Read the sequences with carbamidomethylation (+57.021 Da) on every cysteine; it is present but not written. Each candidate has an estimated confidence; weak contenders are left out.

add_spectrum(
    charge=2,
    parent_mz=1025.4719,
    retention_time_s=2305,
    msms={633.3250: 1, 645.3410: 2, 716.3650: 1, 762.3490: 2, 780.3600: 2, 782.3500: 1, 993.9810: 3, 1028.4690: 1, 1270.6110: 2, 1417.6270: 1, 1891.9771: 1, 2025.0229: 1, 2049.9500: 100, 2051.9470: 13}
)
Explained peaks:
645.3410 y(6)
1417.6270 y(13)
633.3250 b(6)
780.3600 b(7)
716.3650 b(7)-CH4SO
762.3490 b(7)-H2O
2049.9500 precursor
Potential peptides:
* LGLGYEM(+15.99)PCGPVDGMNPVK [60%]

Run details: The material is from Flavobacterium johnsoniae. Outer membrane fractions of Flavobacterium johnsoniae wild type and lolA1 or lolB1 deletion strains grown in rich CYE medium were compared by label-free proteomics. The aim was to see which outer membrane proteins and lipoproteins, especially gliding and Type IX secretion components, depend on LolA1 and LolB1. Protease used: trypsin. The spectra were recorded on timsTOF Pro.